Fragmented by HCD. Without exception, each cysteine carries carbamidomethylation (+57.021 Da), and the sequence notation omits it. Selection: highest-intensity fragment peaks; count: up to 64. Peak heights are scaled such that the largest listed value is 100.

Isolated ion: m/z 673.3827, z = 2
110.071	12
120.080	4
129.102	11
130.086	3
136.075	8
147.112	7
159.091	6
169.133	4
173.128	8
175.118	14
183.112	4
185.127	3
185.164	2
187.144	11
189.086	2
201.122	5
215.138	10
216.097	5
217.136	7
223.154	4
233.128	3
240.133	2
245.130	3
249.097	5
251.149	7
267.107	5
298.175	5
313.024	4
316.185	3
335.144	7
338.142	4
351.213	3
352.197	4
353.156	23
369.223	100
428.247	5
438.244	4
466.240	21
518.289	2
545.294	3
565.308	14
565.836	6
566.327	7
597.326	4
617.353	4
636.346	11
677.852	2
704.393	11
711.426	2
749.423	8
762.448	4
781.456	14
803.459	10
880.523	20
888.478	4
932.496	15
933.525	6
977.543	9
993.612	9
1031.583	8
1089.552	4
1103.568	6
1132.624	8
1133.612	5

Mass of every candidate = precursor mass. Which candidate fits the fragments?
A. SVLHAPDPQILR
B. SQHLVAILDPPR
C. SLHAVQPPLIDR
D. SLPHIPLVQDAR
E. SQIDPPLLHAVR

Choice B, SQHLVAILDPPR.

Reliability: 99%
Peak labels:
y1 +R	175.12
y3 +PP	369.22
y7	781.46
y8 +V	880.52
y9 +L	993.61
y10^2+ +H	565.84
b2 +SQ	216.10
b3 +H	353.16
b4 +L	466.24
b5 +V	565.31
b6 +A	636.35
b7 +I	749.42
b9 +LD	977.54
y3-H2O	351.21
y3-NH3	352.20
b3-H2O	335.14
a4	438.24
int(AI)	185.13
int(HL-CO)	223.15
int(HL)	251.15
immonium H	110.07